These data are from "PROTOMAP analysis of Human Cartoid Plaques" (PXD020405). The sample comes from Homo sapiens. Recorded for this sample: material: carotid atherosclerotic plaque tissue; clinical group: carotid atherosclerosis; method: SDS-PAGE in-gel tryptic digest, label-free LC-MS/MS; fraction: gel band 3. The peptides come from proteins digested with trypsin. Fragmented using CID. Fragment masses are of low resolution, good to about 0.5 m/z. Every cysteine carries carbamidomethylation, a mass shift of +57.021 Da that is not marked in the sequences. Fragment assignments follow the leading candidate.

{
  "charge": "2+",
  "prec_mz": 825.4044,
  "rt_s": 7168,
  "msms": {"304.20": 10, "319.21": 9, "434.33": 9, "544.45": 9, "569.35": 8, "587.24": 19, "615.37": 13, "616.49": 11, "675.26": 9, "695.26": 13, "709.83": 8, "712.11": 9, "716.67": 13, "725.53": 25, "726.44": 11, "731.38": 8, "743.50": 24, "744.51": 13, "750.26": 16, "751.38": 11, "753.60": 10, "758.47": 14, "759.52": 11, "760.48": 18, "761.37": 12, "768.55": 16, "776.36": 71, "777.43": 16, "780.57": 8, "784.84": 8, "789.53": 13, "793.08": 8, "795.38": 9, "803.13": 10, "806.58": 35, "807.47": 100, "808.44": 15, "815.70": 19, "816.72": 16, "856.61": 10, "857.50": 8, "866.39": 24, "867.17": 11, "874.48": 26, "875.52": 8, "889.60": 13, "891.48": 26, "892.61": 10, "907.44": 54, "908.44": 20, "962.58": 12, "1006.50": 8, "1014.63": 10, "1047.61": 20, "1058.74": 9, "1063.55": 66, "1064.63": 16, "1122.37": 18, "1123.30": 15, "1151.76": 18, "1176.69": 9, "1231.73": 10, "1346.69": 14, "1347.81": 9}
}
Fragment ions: 304.20 -> y2 | 569.35 -> b5-H2O | 587.24 -> b5 | 725.53 -> b7-H2O | 743.50 -> b7 | 744.51 -> b7 13C | 776.36 -> y6 | 777.43 -> y6 13C | 874.48 -> b8 | 875.52 -> b8 13C | 907.44 -> y7 | 908.44 -> y7 13C | 1006.50 -> y8 | 1063.55 -> y9 | 1064.63 -> y9 13C | 1176.69 -> y10 | 1231.73 -> b11 | 1346.69 -> b12 | 1347.81 -> b12 13C
First choice: TMLQIGVMPM(ox)LN(deam)ER, probability 75% / TMLQIGVMP(ox)MLN(deam)ER, probability 25%
The peaks do not settle the modification site.
Protein: Phospholipid transfer protein (PLTP, P55058); Residues: 416-429